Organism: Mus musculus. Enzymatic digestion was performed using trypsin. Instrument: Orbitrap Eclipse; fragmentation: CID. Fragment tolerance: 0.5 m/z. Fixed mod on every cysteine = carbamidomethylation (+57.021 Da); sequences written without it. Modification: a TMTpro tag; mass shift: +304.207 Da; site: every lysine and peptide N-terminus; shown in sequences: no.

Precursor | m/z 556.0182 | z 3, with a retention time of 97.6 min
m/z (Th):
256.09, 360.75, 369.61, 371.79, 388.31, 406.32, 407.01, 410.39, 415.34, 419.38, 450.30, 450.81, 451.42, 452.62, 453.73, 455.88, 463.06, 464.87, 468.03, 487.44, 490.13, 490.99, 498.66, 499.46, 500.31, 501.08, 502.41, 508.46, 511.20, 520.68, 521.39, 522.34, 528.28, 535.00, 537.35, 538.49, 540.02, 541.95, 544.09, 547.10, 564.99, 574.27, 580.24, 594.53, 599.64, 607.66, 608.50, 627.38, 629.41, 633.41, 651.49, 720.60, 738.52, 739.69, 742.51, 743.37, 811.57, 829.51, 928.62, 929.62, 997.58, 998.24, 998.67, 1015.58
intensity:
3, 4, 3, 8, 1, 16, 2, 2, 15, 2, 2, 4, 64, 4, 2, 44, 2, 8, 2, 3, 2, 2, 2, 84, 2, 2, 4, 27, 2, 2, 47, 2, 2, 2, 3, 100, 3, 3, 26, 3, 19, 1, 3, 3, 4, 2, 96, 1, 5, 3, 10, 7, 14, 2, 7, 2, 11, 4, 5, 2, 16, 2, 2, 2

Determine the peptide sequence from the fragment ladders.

Given a precursor m/z of 556.0182 and a charge of 3+, the neutral mass equals 1665.033 Da.

y ladder, starting at 19.018 for water plus a proton, read from the C-terminus:
y1 451.42: +432.40 = K(+304.21)
y2 538.49: +87.07 = S
y3 651.49: +113.00 = L/I
y4 738.52: +87.03 = S
MH+ - last y ion: 927.52 = an unresolved gap

b ions: N-terminus first, starting mass one proton (1.007):
b(n) 629.41: +628.40 = an unresolved gap
b(n) 742.51: +113.10 = L/I
b(n) 829.51: +87.00 = S
b(n) 928.62: +99.11 = V

Combined: [628.40 Da]LSVSLSK. These steps give only the mass of each gap. Read L as L or I.

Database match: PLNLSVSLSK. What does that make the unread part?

628.40: (+304.21)-PLN, 628.387 by calculation
Peptide mass: 1665.032 Da (calculated).

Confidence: confident
Peak identities: b4^2 (371.79), b5-H2O^2 (406.32), b5^2 (415.34), y1 (451.42), y1 13C (452.62), b6-H2O^2 (455.88), b6^2 (464.87), a2 (487.44), b7-H2O^2 (499.46), b7^2 (508.46), y2-NH3 (521.39), y2-NH3 13C (522.34), y2 (538.49), b8^2 (564.99), b9^2 (608.50), b3 (629.41), y3 (651.49), y4 (738.52), y4 13C (739.69), b4 (742.51), b4 13C (743.37), b5-H2O (811.57), b5 (829.51), b6 (928.62), b6 13C (929.62), b7-H2O (997.58)